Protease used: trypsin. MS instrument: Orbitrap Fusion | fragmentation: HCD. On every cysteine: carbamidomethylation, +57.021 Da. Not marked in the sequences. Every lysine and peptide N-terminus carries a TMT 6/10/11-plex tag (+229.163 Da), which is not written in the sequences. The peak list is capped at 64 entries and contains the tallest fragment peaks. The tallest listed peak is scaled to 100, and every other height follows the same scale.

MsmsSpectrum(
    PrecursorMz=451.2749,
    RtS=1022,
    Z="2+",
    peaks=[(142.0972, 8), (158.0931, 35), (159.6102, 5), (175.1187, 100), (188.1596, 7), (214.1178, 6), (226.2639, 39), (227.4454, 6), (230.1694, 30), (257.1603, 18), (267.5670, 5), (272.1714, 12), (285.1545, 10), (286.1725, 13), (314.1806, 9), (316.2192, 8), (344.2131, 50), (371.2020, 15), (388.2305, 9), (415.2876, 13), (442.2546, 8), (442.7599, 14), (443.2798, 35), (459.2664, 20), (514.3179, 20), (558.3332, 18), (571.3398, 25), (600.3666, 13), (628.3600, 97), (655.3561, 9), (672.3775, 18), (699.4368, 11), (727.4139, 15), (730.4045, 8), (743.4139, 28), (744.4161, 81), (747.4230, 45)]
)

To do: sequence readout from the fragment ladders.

The precursor at m/z 451.2749 with charge 2+ has a neutral mass of 900.535 Da.

With water plus a proton (19.018) as the starting point, the y ladder from the C-terminus reads:
y1 175.1187: +156.1009 = R
y 388.2305: +213.1118 = a gap that may be G + R, or N + V (this step gives no order)
y 459.2664: +71.0359 = A
y 558.3332: +99.0668 = V
Taking the last y ion from MH+ leaves 343.21 = N with the terminal +229.16

b series, reading in from the N-terminus, initial value a proton (1.007):
b1 344.2131: +343.2058 = N with the terminal +229.16
b2 443.2798: +99.0667 = V
b3 514.3179: +71.0381 = A
b4 571.3398: +57.0219 = G
b5 628.3600: +57.0202 = G
Step from the last b ion to MH+ less water: 255.17 = a gap that may be R + V (this step gives no order)

b 628.3600 plus y 175.1187 differs from the neutral mass plus two protons by 99.07 = V

With a calculated mass of 900.534 Da, NVAGGVR is the matched peptide.

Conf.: 99%
Ion assignments: 175.1187 = y1; 388.2305 = y4; 459.2664 = y5; 558.3332 = y6; 344.2131 = b1; 443.2798 = b2; 514.3179 = b3; 571.3398 = b4; 628.3600 = b5; 158.0931 = y1-NH3; 257.1603 = y2-NH3; 314.1806 = y3-NH3; 371.2020 = y4-NH3; 316.2192 = a1; 415.2876 = a2; 600.3666 = a5; 442.7599 = prec-NH3++; 214.1178 = GGV internal; 285.1545 = VAGG internal; 230.1694 = cleaved tag